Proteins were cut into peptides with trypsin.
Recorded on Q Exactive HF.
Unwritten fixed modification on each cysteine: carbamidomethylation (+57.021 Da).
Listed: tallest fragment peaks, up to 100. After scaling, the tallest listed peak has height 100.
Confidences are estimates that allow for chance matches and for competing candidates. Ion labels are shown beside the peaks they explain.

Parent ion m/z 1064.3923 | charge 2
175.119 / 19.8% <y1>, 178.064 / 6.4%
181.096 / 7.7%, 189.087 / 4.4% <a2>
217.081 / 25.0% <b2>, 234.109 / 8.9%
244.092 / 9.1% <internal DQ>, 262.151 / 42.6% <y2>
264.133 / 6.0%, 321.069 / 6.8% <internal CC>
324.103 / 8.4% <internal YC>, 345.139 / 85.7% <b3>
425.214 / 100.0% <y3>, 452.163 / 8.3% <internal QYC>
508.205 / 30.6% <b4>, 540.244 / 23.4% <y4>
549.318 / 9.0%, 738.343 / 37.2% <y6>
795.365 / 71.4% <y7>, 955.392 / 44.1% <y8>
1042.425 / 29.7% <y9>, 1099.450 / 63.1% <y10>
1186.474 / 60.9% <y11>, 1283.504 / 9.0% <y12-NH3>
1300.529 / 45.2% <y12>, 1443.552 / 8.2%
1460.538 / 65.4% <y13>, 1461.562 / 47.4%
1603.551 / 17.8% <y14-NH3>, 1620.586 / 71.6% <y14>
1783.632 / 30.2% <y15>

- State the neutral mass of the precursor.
  The value is 2126.770 Da, the product of (m/z − 1.00728) and 2.

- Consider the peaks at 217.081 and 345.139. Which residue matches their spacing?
  Observed difference: 128.058. Matching residue: glutamine (Q). Residue mass: 128.059.

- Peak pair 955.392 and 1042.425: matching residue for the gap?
  Delta = 87.033; match: serine (S) (residue mass 87.032).

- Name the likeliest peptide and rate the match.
  1) TDQYCCNSGSCGPTDYSR (0.99)

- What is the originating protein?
  Protein P21 (P25096), residues 150 to 167 (not unique: other genes encoding it, 1).

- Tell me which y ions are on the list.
  y1, y2, y3, y4, y6, y7, y8, y9, y10, y11, y12, y13, y14 and y15.

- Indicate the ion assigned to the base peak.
  The signal at m/z 425.214 is annotated y3: the last 3 residues (YSR), charge 1+.

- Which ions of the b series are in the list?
  b2, b3 and b4.